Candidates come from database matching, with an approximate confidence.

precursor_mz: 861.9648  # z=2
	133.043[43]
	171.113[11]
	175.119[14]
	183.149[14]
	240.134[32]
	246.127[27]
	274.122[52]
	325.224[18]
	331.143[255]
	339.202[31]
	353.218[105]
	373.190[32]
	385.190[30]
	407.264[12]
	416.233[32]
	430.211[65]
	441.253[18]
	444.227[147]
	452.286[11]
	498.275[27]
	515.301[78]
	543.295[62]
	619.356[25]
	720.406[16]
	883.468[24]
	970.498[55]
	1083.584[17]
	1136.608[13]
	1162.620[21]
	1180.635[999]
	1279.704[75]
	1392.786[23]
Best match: GLC(cam)LVPISYTPIAYR - firm
Mods: carbamidomethylation on C3
Formula: C80H127N19O21S
Calculated mass: 1721.9175 Da
Intensity explained: 84%
Cleavages seen: 10 of 14
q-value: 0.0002
Explained peaks: 133.043 (immonium C(cam)), 171.113 (b2), 175.119 (y1), 246.127 (int(LC(cam)-28)), 274.122 (int(LC(cam))), 331.143 (b3), 373.190 (int(C(cam)LV)), 416.233 (a4), 444.227 (b4), 515.301 (a5), 543.295 (b5), 619.356 (y5), 720.406 (y6), 883.468 (y7), 970.498 (y8), 1083.584 (y9), 1162.620 (y10-18), 1180.635 (y10), 1279.704 (y11), 1392.786 (y12)

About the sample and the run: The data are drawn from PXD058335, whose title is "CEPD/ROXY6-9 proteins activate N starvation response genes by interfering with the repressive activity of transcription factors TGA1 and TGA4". Material from Arabidopsis thaliana was analysed. Sample details: strain: Col-0; material: root; treatment: biotin 150 µM, 1 h; extract: streptavidin pull-down of biotinylated proteins. The proteins were cleaved with trypsin. Spectrometer: Q Exactive HF. Fragments with a clear isotope pattern were recalculated as singly charged ions.